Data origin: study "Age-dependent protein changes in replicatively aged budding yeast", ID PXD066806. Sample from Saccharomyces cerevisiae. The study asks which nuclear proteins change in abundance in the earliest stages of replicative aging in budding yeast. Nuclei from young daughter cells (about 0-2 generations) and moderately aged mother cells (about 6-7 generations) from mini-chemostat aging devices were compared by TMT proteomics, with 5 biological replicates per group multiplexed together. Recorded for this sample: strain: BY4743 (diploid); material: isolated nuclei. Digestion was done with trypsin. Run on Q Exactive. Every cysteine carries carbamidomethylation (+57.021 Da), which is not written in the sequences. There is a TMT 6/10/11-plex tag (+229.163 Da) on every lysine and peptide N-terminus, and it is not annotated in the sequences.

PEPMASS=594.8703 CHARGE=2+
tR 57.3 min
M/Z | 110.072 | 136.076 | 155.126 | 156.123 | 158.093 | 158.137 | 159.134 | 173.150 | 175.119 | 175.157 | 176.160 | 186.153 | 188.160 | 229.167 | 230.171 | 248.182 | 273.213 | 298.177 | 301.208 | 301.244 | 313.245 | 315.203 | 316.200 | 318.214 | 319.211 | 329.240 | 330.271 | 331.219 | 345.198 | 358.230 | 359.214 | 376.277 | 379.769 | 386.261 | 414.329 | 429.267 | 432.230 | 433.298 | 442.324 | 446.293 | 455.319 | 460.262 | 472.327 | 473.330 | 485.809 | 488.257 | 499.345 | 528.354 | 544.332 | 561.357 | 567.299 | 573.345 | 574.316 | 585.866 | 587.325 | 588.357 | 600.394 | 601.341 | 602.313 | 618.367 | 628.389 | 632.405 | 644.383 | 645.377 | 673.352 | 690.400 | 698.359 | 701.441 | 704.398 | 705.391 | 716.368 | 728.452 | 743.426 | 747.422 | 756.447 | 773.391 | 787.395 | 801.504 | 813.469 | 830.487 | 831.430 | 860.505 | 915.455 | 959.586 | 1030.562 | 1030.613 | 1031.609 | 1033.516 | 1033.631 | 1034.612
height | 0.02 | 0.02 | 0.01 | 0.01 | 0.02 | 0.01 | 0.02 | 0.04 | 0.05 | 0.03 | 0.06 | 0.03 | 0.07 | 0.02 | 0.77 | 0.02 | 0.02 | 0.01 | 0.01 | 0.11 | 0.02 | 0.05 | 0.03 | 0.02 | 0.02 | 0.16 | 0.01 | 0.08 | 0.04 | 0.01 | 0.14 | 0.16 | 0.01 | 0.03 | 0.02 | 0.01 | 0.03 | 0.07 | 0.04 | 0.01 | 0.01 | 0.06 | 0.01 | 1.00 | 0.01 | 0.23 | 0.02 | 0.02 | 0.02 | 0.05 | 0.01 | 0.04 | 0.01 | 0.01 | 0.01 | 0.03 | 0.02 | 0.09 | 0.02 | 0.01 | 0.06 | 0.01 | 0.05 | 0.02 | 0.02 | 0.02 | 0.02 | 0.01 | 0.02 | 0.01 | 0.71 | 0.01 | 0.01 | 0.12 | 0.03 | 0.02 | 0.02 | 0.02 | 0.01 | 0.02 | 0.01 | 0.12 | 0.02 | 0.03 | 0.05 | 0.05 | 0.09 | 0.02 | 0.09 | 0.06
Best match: VLGEQGK (confidence 50%); VIGEQGK (confidence 50%)
These differ only by I and L, which have the same mass.
Observed mass: 1187.726 Da
What each peak is, assuming the first: intact tag (230.171), y1 (376.277), b1 (329.240), y6 (860.505), y5 (747.422), a1 (301.244), y2 (433.298), b4 (628.389), y3 (561.357), b2 (442.324), b5 (756.447), a4 (600.394), b3 (499.345), y3-NH3 (544.332), a2 (414.329), y4 (690.400), b6 (813.469), a5 (728.452), precursor-H2O^2+ (585.866)